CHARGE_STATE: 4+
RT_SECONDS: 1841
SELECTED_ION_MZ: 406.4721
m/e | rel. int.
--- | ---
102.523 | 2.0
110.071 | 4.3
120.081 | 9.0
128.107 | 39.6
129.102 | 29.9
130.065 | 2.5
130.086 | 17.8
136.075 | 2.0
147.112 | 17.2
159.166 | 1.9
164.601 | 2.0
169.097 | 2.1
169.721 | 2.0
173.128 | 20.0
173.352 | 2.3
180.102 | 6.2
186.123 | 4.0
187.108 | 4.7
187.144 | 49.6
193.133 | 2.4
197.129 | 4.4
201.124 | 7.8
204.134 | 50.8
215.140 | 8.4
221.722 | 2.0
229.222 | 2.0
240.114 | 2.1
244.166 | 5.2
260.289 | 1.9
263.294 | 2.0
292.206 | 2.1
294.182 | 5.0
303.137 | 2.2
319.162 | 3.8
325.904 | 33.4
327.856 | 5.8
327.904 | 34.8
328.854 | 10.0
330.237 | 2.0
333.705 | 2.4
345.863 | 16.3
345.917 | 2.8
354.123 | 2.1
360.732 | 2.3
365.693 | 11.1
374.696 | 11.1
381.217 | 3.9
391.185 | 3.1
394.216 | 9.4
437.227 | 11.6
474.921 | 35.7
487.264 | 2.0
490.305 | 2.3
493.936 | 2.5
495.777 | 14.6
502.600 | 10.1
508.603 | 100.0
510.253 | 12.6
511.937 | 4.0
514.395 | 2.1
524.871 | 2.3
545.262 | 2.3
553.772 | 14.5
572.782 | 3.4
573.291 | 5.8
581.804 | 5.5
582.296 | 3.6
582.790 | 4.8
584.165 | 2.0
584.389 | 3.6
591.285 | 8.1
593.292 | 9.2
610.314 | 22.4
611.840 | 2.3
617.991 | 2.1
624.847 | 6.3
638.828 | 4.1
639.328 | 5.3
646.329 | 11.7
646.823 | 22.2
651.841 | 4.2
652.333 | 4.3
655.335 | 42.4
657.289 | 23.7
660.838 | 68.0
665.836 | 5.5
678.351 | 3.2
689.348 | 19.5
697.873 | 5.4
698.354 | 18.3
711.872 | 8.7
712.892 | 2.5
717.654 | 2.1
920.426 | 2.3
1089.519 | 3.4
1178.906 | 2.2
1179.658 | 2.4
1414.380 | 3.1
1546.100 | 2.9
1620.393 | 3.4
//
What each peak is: {"147.112": "y_1 +K", "204.134": "y_2 +G", "319.162": "y_3 +D", "678.351": "y_6 +PVY", "495.777": "y_8++ +RR", "581.804": "y_10++ +GD", "655.335": "y_11++ +F", "437.227": "y_11+++", "711.872": "y_12++ +I", "474.921": "y_12+++", "508.603": "y_13+++ +T", "201.124": "b_2 +VT", "381.217": "b_10+++", "129.102": "y_1-H2O", "130.086": "y_1-NH3", "186.123": "y_2-H2O", "187.108": "y_2-NH3", "487.264": "y_8-NH3++", "573.291": "y_10-NH3++", "646.329": "y_11-H2O++", "646.823": "y_11-NH3++", "173.128": "a_2", "120.081": "imm(F)", "136.075": "imm(Y)"}
Top hit: VTIFGDRRPVYDGK
Certainty: 99%
Other candidates: none close
Modified residues: none
Chemical formula: C73H115N21O21
Precursor error: +1.0 ppm
Share of listed intensity explained: 42%
Bonds covered: 10 of 13
From protein: Protein argonaute-3 (AGO3, Q9H9G7)
Protein's organism: Homo sapiens
Observed mass: 1621.859 Da

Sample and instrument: The sample under study is from Homo sapiens. For digestion, trypsin was used. These are HCD spectra.